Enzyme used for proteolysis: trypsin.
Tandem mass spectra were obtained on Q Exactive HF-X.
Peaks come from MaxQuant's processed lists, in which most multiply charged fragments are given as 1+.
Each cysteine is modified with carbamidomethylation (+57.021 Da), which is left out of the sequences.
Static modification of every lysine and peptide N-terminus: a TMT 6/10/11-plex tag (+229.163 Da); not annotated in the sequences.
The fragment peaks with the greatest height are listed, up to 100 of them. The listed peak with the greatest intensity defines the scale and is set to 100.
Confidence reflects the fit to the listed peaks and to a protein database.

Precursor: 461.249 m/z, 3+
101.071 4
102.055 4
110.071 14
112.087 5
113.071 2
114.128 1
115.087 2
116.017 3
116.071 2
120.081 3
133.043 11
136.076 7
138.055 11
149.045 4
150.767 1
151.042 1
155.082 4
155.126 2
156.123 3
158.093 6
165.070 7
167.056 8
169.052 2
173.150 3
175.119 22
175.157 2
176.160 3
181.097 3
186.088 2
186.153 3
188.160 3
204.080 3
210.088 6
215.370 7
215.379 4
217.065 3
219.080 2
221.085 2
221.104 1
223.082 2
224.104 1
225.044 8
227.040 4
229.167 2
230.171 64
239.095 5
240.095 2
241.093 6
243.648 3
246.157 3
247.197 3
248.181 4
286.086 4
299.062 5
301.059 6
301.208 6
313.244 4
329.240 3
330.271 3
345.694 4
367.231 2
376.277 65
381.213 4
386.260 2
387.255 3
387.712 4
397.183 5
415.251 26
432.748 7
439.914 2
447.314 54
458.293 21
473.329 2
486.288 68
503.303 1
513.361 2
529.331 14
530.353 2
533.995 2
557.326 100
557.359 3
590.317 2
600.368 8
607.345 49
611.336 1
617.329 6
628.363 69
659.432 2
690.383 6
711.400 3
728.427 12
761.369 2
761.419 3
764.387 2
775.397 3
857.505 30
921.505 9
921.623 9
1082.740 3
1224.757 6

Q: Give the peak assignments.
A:
  376.277 y1 +K
  447.314 y2 +A
  607.345 y3 +C
  301.208 b1 +A
  415.251 b2 +N
  486.288 b3 +A
  557.326 b4 +A
  628.363 b5 +A
  775.397 b6 +M(ox)
  590.317 y3-NH3
  690.383 y4-CH4SO
  761.419 y5-CH4SO
  611.336 b5-NH3
  711.400 b6-CH4SO
  387.255 a2
  458.293 a3
  529.331 a4
  600.368 a5
  439.914 precursor-CH4SO³⁺
  158.093 int(NA-CO)
  186.088 int(NA)
  219.080 int(AM(ox))
  133.043 immonium C(cam)
  230.171 intact tag

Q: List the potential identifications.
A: ANAAAM(ox)CAK
ID confidence: confident, 99%

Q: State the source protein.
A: Protein SON (SON, P18583), residues 2064 to 2072.

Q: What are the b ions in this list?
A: b1, b2, b3, b4, b5 and b6.

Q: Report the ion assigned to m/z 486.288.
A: For m/z 486.288, the assignment is b3: the first 3 residues (ANA), charge 1+.